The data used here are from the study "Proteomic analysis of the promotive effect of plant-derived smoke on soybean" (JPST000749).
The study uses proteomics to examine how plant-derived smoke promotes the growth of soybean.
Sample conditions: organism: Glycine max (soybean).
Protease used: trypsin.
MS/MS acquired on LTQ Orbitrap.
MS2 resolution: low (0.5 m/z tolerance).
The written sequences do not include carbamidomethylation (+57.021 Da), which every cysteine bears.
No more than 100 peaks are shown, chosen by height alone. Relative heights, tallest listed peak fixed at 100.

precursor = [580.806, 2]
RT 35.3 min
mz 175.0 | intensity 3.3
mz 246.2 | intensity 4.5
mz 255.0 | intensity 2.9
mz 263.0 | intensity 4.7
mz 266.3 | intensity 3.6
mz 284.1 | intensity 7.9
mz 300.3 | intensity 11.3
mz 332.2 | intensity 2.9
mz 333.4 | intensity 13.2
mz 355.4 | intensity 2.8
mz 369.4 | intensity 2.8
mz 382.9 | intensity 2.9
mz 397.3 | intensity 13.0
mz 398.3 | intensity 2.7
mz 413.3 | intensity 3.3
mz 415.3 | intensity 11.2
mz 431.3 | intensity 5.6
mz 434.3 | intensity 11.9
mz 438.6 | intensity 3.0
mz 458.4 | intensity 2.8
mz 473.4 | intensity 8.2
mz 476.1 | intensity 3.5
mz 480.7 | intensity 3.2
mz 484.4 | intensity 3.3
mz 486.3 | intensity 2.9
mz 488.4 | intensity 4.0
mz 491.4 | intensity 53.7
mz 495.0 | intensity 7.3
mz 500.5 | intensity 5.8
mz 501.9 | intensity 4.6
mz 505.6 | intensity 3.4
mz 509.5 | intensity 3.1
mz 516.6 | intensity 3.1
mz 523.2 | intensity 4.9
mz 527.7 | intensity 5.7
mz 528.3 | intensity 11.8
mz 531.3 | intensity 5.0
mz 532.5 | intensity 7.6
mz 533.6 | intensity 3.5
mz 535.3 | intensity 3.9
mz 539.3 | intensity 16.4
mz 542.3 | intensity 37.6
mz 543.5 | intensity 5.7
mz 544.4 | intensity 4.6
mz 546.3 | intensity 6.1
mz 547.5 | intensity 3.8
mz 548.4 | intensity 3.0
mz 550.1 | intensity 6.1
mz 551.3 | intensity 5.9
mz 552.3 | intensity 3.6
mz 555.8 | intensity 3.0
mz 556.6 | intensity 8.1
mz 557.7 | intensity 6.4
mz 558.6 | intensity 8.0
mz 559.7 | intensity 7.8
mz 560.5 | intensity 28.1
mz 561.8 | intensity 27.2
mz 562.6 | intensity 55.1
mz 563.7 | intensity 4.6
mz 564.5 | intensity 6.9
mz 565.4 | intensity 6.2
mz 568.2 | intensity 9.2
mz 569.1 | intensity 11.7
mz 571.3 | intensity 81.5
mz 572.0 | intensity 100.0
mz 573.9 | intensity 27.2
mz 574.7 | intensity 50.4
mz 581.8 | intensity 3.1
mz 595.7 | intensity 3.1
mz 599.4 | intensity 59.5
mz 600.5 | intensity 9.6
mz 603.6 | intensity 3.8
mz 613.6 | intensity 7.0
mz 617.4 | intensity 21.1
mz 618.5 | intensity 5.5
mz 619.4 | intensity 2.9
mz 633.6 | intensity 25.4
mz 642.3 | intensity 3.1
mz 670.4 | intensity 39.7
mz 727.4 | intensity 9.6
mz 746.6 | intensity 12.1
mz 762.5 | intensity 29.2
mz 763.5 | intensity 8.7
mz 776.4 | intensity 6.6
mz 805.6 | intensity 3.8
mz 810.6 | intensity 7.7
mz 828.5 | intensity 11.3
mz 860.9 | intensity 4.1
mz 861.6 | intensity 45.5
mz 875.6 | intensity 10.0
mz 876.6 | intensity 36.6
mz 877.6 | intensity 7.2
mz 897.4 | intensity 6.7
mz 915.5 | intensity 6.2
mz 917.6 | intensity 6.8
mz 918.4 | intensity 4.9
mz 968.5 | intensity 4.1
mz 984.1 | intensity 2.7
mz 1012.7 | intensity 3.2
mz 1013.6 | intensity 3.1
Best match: LWDLAAGTSAR, probability 99%
Molecular formula: C51H81N15O16
Theoretical neutral mass: 1159.5986 Da
Bonds covered: 8 of 10
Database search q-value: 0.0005
Measured neutral mass: 1159.597 Da
Fragment ions:
* 300.3 = b2
* 333.4 = y3
* 397.3 = b3-H2O
* 398.3 = b3-H2O 13C
* 415.3 = b3
* 434.3 = y4
* 473.4 = y5-H2O
* 491.4 = y5
* 500.5 = a4
* 528.3 = b4
* 562.6 = y6
* 563.7 = y6 13C
* 572.0 = prec-H2O++
* 599.4 = b5
* 600.5 = b5 13C
* 633.6 = y7
* 670.4 = b6
* 727.4 = b7
* 746.6 = y8
* 810.6 = b8-H2O
* 828.5 = b8
* 861.6 = y9
* 915.5 = b9